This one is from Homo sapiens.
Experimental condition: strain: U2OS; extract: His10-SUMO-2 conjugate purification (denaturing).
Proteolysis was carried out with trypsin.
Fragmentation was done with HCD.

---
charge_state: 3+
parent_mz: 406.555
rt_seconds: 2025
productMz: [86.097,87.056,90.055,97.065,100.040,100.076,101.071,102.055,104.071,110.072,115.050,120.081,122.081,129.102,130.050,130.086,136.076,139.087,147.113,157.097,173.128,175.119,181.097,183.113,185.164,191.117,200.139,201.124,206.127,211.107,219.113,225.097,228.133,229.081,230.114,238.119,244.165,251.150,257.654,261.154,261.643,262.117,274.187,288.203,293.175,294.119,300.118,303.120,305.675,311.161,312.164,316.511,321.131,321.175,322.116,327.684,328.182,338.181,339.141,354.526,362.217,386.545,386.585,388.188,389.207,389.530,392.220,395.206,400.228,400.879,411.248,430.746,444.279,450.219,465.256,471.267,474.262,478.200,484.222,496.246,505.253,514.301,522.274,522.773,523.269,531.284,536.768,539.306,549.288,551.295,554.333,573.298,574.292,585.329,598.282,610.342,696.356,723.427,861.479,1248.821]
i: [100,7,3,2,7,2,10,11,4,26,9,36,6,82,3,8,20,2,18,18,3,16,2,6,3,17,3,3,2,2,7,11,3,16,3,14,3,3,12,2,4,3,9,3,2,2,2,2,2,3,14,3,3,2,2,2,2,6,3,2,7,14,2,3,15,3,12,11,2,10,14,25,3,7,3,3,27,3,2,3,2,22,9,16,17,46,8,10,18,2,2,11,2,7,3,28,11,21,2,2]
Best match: (carb)-LNSHLAQHVR, 99%
Formula: C51H84N20O15
Protein: Zinc finger and SCAN domain-containing protein 26 (ZSCAN26, Q16670)
Protein positions: 433-442
Precursor neutral mass: 1216.643 Da
Residues whose order the peaks leave open: none
Peak identities: {"immonium L/I": 86.10, "immonium N": 87.06, "immonium Q": 101.07, "immonium H": 110.07, "a1": 129.10, "b1": 157.10, "y1": 175.12, "y3(2+)": 206.13, "internal-SH": 225.10, "internal-HL": 251.15, "y4-NH3(2+)": 261.64, "y2": 274.19, "y5(2+)": 305.68, "y8(3+)": 316.51, "internal-NSH-H2O": 321.13, "internal-SHL": 338.18, "internal-NSH": 339.14, "y9(3+)": 354.53, "y6(2+)": 362.22, "b7-H2O(2+)": 395.21, "p-NH3(3+)": 400.88, "y3": 411.25, "y7(2+)": 430.75, "y8-H2O(2+)": 465.26, "y8(2+)": 474.26, "b4-NH3": 478.20, "b9(2+)": 522.27, "y9-NH3(2+)": 522.77, "y9(2+)": 531.28, "y4": 539.31, "y5": 610.34, "y6": 723.43}